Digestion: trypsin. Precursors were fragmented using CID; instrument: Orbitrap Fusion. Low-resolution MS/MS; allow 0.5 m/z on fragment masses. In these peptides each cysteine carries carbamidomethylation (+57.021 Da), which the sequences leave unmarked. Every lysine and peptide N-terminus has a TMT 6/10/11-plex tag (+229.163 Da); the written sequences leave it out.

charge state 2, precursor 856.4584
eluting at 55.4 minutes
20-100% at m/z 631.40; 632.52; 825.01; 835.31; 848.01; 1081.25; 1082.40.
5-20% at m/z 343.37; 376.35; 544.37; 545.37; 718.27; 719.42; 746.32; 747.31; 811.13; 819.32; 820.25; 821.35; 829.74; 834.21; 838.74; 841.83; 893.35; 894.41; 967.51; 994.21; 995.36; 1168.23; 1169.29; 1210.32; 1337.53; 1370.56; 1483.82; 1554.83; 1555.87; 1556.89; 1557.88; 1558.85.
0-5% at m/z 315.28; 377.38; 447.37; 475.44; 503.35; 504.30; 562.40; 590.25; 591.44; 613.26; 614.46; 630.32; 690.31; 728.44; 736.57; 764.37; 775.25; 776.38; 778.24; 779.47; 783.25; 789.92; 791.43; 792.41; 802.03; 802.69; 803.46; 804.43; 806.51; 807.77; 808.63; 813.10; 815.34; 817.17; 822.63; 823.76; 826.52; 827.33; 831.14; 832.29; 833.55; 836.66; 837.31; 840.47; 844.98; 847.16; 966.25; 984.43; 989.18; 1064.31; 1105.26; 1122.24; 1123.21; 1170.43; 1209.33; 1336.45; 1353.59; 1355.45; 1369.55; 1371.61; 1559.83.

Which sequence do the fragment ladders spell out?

The 2+ precursor at m/z 856.4584 corresponds to a neutral mass of 1710.902 Da.

y ladder, starting at 19.018 for water plus a proton, read from the C-terminus:
y1 376.35: +357.33 = K(+229.16)
y3 544.37: +168.02 = a gap that fits A + P (order open)
y4 631.40: +87.03 = S
y5 746.32: +114.92 = D
y6 893.35: +147.03 = F
y ion 1369.55: +476.20 = residues not identified by this step
Between the last y ion and the whole peptide (MH+): 342.36 = L/I with the terminal +229.16

b-ion ladder, read starting at the N-terminus, from a single proton (1.007):
b2 503.35: +502.34 = a gap that fits C(+57.02) + L/I, or S + W, after taking off the terminal +229.16 (order open)
b3 590.25: +86.90 = S
b4 718.27: +128.02 = Q
b5 819.32: +101.05 = T
b7 1081.25: +261.93 = a gap that fits D + F, or D + M(+15.99), or M + M, or V + Y (order open)
b ion 1336.45: +255.20 = a gap that fits R + V (order open)
From: last b ion; to: whole peptide (MH+ - H2O); difference: 357.45 = K(+229.16)

Joining the ladders at b 503.35 and y 1369.55: 159.98 = C(+57.02)

Together the steps give LCSQTFDS{168.02}K, with each open stretch written as its mass. Leu and Ile weigh the same, so both are written L.

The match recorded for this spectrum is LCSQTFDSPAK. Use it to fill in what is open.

PA weighs 168.090, for the gap of 168.02.
Whole peptide: calculated 1710.902 Da, measured 1710.902.

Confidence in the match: confident, 99%
Marked peaks:
a1+	315.28
y1+	376.35
y1+ iso1	377.38
b2+	503.35
y3+	544.37
b3+	590.25
b3+ iso1	591.44
y4-H2O+	613.26
y4+	631.40
a4+	690.31
b4+	718.27
y5+	746.32
b5+	819.32
b5+ iso1	820.25
y6+	893.35
b7-NH3+	1064.31
b7+	1081.25
b10+	1336.45
y10+	1369.55